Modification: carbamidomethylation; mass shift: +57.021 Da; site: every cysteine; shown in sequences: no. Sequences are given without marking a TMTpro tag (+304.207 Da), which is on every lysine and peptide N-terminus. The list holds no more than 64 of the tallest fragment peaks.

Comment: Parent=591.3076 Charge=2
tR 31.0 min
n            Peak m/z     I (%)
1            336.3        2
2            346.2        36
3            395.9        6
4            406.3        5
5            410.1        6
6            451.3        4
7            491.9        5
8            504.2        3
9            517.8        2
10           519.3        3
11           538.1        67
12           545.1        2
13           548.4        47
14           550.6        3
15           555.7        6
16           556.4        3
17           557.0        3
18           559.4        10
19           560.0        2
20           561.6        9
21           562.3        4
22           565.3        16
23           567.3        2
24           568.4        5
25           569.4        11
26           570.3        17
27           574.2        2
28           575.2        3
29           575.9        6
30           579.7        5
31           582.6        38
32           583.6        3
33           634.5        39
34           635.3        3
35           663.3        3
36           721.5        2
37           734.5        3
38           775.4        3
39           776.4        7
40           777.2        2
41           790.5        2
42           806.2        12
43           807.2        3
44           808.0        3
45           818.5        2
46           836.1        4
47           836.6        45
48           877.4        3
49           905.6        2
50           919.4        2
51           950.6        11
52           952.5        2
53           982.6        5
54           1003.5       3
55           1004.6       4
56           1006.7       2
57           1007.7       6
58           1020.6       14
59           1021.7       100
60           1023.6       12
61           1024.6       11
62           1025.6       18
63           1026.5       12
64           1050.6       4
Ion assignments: 346.2 (y3 +NGR), 548.4 (y5 +SD), 663.3 (y6 +D), 776.4 (y7 +L), 406.3 (b1 +T), 634.5 (b3 +LD), 721.5 (b4 +S), 836.6 (b5 +D), 950.6 (b6 +N), 1007.7 (b7 +G), 818.5 (b5-H2O), 582.6 (precursor-H2O++), 635.3 (b3 isotope)
Interpretation: TLDSDNGR (prob. 99%)
Chemical formula: C41[13C]7H81N13[15N]2O19; Error: -0.2 ppm; Matched intensity: 36%; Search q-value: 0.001; From protein: Rootletin (Crocc, Q8CJ40); Protein's organism: Mus musculus; Precursor neutral mass: 1180.601 Da; Stretches of unproven order: none

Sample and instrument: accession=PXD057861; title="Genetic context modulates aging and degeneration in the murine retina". Material from Mus musculus was analysed. Proteomics part of a multi-omics study of retinal aging across nine genetically diverse mouse strains (C57BL/6J, 129S1/SvImJ, NZO/HlLtJ, WSB/EiJ, CAST/EiJ, PWK/PhJ, NOD/ShiLtJ, A/J, BALB/cJ) at 4, 12 and 18+ months in both sexes. Retinal samples were randomized into TMTpro 16-plex multiplexes with a pooled carrier channel, so each run mixes strains and ages. Digested with trypsin. Tandem mass spectra were obtained on Orbitrap Eclipse by means of CID fragmentation. The fragment scans are low resolution (about ±0.5 m/z).